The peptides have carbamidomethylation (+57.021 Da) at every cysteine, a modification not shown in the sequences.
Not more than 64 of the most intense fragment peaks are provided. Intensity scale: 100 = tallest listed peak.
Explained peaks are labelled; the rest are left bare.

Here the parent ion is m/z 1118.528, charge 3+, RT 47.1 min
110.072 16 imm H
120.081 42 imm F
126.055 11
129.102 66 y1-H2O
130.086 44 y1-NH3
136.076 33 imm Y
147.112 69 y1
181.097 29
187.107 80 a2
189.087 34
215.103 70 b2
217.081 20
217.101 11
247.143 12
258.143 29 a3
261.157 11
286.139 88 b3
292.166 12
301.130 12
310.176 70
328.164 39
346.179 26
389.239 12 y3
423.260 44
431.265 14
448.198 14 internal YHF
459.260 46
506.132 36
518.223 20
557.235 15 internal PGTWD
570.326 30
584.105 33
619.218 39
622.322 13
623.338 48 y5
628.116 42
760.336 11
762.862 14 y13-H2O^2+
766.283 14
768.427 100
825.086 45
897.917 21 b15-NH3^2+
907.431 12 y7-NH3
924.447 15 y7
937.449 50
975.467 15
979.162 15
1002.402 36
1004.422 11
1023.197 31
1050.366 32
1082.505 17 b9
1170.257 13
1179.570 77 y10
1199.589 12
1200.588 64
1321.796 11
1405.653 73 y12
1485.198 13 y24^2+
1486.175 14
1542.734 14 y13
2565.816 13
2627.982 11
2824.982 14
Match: DVAVSYYHFYHMAKVHPEPGTWDSFLEK (prob. 0.90)
Mods: none | Monoisotopic mass: 3352.5652 Da | Explained intensity: 44% | Cleavages seen: 11 of 27 | Protein match: Sulfotransferase 1A1 (SULT1A1, P50225) | Precursor neutral mass: 3352.562 Da

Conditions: Sample from Homo sapiens. Proteolysis: trypsin. Fragmentation by HCD.